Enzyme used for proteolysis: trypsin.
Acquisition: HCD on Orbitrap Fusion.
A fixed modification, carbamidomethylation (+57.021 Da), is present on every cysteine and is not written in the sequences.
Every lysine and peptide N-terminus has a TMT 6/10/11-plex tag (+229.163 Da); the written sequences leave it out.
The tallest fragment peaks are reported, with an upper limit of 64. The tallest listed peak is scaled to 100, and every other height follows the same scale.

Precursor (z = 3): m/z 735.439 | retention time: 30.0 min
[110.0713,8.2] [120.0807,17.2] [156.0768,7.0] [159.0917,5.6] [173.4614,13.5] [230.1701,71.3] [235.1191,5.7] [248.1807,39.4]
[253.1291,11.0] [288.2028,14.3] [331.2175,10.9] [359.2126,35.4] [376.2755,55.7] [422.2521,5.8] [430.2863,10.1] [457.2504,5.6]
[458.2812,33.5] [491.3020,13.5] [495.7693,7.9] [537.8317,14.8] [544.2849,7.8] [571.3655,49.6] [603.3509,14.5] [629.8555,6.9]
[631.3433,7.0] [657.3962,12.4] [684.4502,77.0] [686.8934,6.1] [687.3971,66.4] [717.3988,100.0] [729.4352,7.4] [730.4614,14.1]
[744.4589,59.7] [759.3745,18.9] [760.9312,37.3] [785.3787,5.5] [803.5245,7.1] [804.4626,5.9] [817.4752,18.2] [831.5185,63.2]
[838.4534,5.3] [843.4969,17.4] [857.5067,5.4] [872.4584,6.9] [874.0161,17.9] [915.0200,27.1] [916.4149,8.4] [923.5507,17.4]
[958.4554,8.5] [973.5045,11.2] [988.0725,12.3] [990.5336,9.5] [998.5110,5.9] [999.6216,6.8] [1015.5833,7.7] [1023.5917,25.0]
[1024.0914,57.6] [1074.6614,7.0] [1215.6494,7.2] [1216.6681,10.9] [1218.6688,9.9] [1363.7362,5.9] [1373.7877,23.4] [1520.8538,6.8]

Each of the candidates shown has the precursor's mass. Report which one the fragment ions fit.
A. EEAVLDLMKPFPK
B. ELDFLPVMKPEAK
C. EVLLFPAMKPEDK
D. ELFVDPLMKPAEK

EVLLFPAMKPEDK, candidate C. Count of matched b and y ions: 4 for A, 4 for B, 21 for C and 4 for D.

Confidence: 0.99
Fragment annotation: 376.2755 -> y1 | 491.3020 -> y2 | 717.3988 -> y4 | 1074.6614 -> y5 | 537.8317 -> y5++ | 603.3509 -> y6++ | 1373.7877 -> y8 | 687.3971 -> y8++ | 1520.8538 -> y9 | 760.9312 -> y9++ | 817.4752 -> y10++ | 874.0161 -> y11++ | 923.5507 -> y12++ | 359.2126 -> b1 | 458.2812 -> b2 | 571.3655 -> b3 | 684.4502 -> b4 | 831.5185 -> b5 | 744.4589 -> b9++ | 857.5067 -> b11++ | 915.0200 -> b12++ | 331.2175 -> a1 | 430.2863 -> a2 | 803.5245 -> a5 | 729.4352 -> prec-H2O+++ | 657.3962 -> internal-PAMK | 120.0807 -> Imm-F | 230.1701 -> cleaved tag